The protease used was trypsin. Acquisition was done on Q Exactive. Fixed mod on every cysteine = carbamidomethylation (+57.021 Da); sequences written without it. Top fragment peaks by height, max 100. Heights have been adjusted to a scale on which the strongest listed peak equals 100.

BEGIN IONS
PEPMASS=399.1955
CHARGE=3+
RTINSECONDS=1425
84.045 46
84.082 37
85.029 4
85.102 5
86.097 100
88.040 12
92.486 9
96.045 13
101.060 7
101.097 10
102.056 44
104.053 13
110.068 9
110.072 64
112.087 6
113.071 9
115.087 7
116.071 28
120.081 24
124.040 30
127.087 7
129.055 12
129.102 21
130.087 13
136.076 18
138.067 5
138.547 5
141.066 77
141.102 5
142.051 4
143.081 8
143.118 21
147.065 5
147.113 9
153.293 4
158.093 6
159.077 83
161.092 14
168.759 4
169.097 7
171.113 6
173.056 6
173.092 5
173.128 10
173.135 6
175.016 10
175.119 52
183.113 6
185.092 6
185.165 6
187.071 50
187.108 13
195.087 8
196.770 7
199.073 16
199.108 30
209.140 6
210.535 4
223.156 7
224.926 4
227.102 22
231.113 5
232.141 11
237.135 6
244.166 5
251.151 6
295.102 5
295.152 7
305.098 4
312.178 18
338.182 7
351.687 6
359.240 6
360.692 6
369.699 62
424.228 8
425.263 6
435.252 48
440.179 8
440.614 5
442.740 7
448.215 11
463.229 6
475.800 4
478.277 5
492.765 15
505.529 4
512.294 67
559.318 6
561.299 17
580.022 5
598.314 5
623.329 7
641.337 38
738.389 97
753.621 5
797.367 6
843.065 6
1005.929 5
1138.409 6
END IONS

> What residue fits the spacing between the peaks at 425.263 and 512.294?
The difference is 87.031, which corresponds to serine (S), residue mass 87.032.

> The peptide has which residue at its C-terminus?
R, that is, arginine.

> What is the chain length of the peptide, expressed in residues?
Its length is 11 residues.

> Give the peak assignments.
- 84.045: imm E-18
- 86.097: imm L/I
- 88.040: imm D
- 102.056: imm E
- 110.072: imm H
- 112.087: imm R-17
- 158.093: y1-17
- 159.077: a2
- 173.056: GD internal
- 175.119: y1
- 187.071: b2
- 199.108: PE-28 internal
- 223.156: IH-28 internal
- 227.102: PE internal
- 251.151: IH internal
- 295.152: y2-17
- 312.178: y2
- 338.182: SIH internal
- 360.692: y6-18^2
- 369.699: y6^2
- 425.263: y3
- 440.179: b5-18
- 512.294: y4
- 623.329: y5-18
- 641.337: y5
- 738.389: y6

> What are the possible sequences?
GEGDVPESIHR [confident]

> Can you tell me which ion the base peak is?
It is imm L/I at m/z 86.097: the immonium ion of leucine or isoleucine.

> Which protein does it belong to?
UDP-glucose 4-epimerase (zbtb8a, A0A8C4DCH4), residues 49 to 59.